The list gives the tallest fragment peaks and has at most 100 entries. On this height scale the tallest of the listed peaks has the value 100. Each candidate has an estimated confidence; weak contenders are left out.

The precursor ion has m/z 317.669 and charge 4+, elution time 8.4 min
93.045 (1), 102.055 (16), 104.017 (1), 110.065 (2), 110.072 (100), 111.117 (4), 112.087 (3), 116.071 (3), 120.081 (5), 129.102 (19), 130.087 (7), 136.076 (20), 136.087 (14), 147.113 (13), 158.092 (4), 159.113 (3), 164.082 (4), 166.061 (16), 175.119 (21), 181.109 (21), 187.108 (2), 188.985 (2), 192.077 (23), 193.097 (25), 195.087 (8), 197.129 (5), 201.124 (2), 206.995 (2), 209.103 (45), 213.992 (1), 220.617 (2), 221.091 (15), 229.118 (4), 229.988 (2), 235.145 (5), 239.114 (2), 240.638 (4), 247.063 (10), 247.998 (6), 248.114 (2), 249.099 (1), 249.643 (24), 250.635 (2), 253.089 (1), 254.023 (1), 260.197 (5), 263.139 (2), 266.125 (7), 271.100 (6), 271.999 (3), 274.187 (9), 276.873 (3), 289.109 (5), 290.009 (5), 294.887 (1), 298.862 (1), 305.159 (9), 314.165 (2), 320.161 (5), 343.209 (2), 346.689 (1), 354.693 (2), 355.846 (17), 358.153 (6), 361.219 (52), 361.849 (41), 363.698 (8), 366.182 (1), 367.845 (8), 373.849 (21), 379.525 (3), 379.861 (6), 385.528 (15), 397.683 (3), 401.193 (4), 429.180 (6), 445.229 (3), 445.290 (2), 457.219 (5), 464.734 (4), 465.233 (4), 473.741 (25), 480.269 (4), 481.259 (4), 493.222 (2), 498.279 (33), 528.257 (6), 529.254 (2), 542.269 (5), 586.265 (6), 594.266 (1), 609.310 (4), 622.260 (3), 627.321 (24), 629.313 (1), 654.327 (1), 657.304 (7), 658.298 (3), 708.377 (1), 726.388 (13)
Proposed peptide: IAHGYVEHSVR - 0.99
Modifications: none
Calculated mass: 1266.6469 Da
Explained intensity: 68%
Cleavages seen: 10 of 10
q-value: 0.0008
From protein: Haptoglobin (HP, P00738)
Protein's organism: Homo sapiens
Observed mass: 1266.647 Da
Order taken from the database: none
Peak identities: Imm-E 102.055, Imm-H 110.072, Imm-R-17 112.087, Imm-Y 136.076, y(1)-17 158.092, SV-28 internal 159.113, y(1) 175.119, AH-28 internal 181.109, SV internal 187.108, GY-28 internal 193.097, HG internal 195.087, VE-28 internal 201.124, AH internal 209.103, GY internal 221.091, VE internal 229.118, YV-28 internal 235.145, y(4)-18^2 240.638, y(4)^2 249.643, YV internal 263.139, AHG internal 266.125, y(2) 274.187, y(5)-18^2 305.159, y(5)^2 314.165, GYV internal 320.161, y(3)-18 343.209, y(6)-18^2 354.693, HGY internal 358.153, y(3) 361.219, y(9)^3 361.849, y(6)^2 363.698, y(10)^3 385.528, y(7)^2 445.229, HGYV internal 457.219, y(8)-18^2 464.734, y(8)-18^2 isotope 465.233, y(8)^2 473.741, y(4)-18 480.269, y(4) 498.279, b(5) 542.269, y(5)-18 609.310, y(5) 627.321, y(6)-18 708.377, y(6) 726.388

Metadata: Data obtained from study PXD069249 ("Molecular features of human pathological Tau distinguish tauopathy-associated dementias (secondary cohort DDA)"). The sample was sourced from Homo sapiens. Sample details: material: brain tissue, Brodmann area 39; extract: sarkosyl-insoluble fraction; clinical group: Pick's disease. Proteolytic enzyme: trypsin. Instrument and fragmentation method: Q Exactive HF, HCD.